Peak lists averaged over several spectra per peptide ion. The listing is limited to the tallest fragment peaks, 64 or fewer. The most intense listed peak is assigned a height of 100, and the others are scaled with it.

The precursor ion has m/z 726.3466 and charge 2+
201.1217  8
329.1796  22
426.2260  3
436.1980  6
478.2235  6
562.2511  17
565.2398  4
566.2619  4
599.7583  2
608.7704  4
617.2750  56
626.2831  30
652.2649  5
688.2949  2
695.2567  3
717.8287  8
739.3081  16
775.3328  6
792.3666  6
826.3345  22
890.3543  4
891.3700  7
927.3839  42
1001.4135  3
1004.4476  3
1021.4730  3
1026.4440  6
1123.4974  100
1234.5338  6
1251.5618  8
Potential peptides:
- TVQPVTSSSESDSK, high, 99%
PTMs: none; Chemical formula: C58H98N16O27; Theoretical neutral mass: 1450.6787 Da; Matched intensity: 87%; Residues whose order the peaks leave open: T1-V2, S11-K14
Fragment matches: 1123.4974 (y11) | 617.2750 (y12-H2O++) | 927.3839 (y9) | 626.2831 (y12++) | 329.1796 (b3) | 826.3345 (y8) | 562.2511 (y11++) | 739.3081 (y7) | 201.1217 (b2) | 1251.5618 (y12) | 717.8287 (precursor-NH3++) | 1026.4440 (y10) | 1234.5338 (y12-NH3) | 436.1980 (y4) | 652.2649 (y6) | 565.2398 (y5) | 426.2260 (b4)

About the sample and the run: This one is from Zea mays. Which fragmentation method? CID.